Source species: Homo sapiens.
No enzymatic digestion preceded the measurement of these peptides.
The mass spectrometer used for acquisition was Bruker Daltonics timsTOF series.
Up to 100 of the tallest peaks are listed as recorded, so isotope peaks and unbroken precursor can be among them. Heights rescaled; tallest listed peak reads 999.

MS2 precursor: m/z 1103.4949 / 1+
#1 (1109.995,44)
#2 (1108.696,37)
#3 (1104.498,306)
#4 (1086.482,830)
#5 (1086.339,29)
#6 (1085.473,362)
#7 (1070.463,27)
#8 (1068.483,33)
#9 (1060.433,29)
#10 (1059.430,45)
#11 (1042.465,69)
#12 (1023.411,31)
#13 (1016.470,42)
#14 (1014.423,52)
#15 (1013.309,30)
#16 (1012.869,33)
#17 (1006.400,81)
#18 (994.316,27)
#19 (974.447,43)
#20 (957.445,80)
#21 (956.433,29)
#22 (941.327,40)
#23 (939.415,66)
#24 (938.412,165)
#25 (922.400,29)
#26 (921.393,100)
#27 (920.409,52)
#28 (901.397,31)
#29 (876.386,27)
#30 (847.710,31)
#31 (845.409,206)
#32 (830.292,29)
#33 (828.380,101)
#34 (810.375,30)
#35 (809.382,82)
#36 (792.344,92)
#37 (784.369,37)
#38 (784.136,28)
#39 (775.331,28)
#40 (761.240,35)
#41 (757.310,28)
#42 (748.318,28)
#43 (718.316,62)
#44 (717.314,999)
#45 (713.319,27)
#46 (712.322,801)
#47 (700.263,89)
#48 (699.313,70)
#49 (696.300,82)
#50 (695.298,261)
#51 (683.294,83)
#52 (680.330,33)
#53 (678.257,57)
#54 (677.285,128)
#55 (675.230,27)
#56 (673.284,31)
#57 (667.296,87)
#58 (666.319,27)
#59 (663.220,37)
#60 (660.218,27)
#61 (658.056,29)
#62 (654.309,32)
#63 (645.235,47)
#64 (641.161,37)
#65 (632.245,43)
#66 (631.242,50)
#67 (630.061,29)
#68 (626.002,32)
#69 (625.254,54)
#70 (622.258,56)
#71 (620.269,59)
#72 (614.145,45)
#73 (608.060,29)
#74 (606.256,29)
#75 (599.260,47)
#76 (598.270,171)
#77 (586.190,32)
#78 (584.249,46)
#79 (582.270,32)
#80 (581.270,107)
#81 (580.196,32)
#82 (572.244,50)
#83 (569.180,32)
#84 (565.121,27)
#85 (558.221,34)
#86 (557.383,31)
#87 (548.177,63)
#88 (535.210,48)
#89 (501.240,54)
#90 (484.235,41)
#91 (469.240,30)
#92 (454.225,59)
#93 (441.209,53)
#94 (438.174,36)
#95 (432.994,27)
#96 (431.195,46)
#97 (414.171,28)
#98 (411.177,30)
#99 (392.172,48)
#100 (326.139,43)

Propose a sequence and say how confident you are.
EEKPNNPEF
Probability correct: 0.99
Also possible: n/a

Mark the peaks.
| m/z | ion |
|---|---|
| 392.172 | y3 |
| 620.269 | y5 |
| 717.314 | y6 |
| 845.409 | y7 |
| 974.447 | y8 |
| 484.235 | b4 |
| 598.270 | b5 |
| 712.322 | b6 |
| 809.382 | b7 |
| 938.412 | b8 |
| 699.313 | y6-H2O |
| 828.380 | y7-NH3 |
| 956.433 | y8-H2O |
| 695.298 | b6-NH3 |
| 792.344 | b7-NH3 |
| 920.409 | b8-H2O |
| 921.393 | b8-NH3 |
| 1085.473 | p-H2O |
| 1086.482 | p-NH3 |
| 326.139 | int PNN |
| 469.240 | int EKPN |
| 696.300 | b6-NH3 M+1 |
| 713.319 | b6 M+1 |
| 718.316 | y6 M+1 |
| 810.375 | b7 M+1 |
| 922.400 | b8-NH3 M+1 |
| 939.415 | b8 M+1 |